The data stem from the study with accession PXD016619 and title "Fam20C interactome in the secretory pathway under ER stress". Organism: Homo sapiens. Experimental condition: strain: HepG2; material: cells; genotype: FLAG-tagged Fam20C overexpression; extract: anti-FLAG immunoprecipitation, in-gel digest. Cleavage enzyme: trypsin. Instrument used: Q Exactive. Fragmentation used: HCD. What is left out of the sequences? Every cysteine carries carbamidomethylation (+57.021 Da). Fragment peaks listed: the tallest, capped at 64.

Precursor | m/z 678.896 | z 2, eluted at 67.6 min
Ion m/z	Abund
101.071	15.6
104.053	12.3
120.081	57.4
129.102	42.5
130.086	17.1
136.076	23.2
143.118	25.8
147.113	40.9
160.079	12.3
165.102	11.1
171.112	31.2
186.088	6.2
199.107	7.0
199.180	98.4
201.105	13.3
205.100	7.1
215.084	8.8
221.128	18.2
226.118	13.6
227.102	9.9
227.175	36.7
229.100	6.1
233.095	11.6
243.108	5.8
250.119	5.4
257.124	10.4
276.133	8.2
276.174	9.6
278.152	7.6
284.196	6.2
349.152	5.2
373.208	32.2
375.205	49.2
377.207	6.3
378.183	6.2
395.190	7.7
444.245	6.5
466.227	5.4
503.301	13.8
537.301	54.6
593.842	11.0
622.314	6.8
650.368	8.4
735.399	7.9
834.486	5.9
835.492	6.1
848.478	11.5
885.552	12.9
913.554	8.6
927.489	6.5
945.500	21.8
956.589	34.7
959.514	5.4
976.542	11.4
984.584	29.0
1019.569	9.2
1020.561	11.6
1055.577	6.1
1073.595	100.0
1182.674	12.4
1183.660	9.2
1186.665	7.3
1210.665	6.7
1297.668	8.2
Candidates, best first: no confident match
Measured neutral mass: 1355.777 Da